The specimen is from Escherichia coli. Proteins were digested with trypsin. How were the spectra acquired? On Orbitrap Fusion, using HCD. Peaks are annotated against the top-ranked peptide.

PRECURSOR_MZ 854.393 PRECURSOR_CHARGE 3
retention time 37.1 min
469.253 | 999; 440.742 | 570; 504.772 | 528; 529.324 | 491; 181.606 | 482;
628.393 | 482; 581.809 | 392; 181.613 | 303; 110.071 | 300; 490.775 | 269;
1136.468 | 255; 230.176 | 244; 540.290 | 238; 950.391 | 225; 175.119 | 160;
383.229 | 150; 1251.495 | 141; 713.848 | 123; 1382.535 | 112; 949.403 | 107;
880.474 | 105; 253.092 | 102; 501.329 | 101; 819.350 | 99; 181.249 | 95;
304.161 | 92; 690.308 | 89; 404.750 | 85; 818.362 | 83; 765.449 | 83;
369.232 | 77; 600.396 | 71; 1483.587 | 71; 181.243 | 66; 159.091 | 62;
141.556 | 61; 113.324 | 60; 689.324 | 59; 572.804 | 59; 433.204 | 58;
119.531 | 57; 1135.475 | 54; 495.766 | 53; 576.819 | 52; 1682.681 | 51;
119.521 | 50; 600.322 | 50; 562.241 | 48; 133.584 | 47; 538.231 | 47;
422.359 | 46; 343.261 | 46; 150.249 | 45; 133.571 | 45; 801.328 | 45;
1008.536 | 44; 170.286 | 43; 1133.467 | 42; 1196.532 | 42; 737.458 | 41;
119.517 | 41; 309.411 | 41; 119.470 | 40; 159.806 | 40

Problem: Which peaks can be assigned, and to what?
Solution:
175.12 y1 +R
304.16 y2 +E
689.32 y5 +QEQ
818.36 y6 +E
949.40 y7 +M
1135.48 y8 +W
343.26 b1 +(tmt)-I
529.32 b3 +GE
628.39 b4 +V
765.45 b5 +H
383.23 b5++
880.47 b6 +D
440.74 b6++
469.25 b7++ +G
1008.54 b8 +A
504.77 b8++
540.29 b9++ +A
713.85 b12++ +TMD
801.33 y6-NH3
495.77 b8-H2O++
581.81 b10-H2O++
501.33 a3
600.40 a4
737.46 a5
253.09 internal HD
110.07 H immonium
159.09 W immonium

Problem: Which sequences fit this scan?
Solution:
* (tmt)-IGEVHDGAATMDWMEQEQER (confidence 99%)

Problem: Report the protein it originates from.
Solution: Elongation factor G (fusA, P0A6N0), residues 40 to 59.

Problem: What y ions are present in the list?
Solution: y1, y2, y5, y6, y7 and y8.

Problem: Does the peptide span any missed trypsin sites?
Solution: Zero.